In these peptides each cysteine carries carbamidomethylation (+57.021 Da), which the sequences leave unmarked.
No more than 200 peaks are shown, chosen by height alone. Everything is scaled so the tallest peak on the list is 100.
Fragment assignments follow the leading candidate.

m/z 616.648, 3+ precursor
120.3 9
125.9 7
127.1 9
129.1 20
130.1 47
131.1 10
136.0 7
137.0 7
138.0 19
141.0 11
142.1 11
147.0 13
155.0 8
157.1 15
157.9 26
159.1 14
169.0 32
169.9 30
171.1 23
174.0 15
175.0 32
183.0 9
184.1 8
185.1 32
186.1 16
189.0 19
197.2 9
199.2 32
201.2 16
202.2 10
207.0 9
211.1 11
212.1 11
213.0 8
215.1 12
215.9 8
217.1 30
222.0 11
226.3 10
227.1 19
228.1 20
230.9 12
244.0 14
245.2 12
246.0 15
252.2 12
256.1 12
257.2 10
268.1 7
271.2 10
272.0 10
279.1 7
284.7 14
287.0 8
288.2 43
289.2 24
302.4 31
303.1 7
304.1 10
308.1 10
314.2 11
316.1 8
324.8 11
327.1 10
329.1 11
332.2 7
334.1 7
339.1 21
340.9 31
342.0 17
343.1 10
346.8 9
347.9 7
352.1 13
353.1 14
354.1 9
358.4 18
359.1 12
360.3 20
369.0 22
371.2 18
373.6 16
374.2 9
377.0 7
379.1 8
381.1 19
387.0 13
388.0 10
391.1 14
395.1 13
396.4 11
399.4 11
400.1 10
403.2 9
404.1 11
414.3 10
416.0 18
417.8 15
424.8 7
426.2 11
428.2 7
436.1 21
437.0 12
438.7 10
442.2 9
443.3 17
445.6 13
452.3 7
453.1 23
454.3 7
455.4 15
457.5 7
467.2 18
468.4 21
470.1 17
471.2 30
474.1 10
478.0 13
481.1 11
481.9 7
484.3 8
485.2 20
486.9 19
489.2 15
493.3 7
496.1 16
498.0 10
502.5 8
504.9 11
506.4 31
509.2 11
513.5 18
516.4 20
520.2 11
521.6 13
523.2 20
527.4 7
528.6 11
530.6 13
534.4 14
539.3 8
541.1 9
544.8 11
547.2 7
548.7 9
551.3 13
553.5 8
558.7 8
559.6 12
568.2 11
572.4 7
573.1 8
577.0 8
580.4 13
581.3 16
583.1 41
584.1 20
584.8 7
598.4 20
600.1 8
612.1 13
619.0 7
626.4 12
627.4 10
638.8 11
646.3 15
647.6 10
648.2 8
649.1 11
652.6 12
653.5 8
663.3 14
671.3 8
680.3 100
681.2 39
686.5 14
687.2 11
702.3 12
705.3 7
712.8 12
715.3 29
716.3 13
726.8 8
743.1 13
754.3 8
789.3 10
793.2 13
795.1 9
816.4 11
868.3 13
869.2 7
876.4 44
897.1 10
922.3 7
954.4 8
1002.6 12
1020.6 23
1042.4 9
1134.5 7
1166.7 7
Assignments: y1-H2O at 157.1, y1 at 175.0, b2 at 189.0, b3 at 246.0, y6 2+ at 340.9, b5 at 374.2, b6 at 471.2, b11 2+ at 486.9, b7 at 568.2, y5 at 583.1, y5 M+1 at 584.1, b13 2+ at 584.8, y6 at 680.3, y6 M+1 at 681.2, b8 at 715.3, b8 M+1 at 716.3, y8 at 876.4, b11-H2O at 954.4, y10 at 1020.6
Proposed sequence: MGGAGPPFLGSPVPFGGFR
How sure: firm
Elemental formula: C87H126N22O21S
Calculated mass: 1846.9189 Da
Matched intensity: 18%
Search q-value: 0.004
Taxon: Rattus norvegicus
Order not shown by the fragments: M1-G2, A4-G5, G10-S11, P12-V13, F15-F18

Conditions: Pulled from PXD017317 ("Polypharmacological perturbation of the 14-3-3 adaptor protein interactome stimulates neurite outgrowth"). The material is from Rattus norvegicus. Experimental condition: material: cortical neuron lysate; time: 7 days in vitro; extract: GST-14-3-3 epsilon pull-down. The peptides result from digestion with trypsin. The data come from Orbitrap Fusion. Fragment m/z values are accurate only to about 0.5.